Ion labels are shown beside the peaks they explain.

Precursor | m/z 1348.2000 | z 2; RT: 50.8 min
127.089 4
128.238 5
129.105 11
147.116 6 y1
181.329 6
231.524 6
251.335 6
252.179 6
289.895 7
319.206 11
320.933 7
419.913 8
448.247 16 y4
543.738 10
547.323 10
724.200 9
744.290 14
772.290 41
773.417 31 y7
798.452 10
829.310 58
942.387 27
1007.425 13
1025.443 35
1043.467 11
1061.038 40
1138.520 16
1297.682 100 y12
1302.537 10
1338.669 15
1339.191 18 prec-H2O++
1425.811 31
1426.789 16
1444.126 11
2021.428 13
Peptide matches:
- [Acetyl]-LTGAGGGGC[Carbamidomethyl]GITLLKPGLEQPEVEATK (confidence 60%)
Measured neutral mass: 2694.385 Da

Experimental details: Sample source (organism): Homo sapiens. Protein digestion was performed with trypsin. Note that fragmentation was by HCD.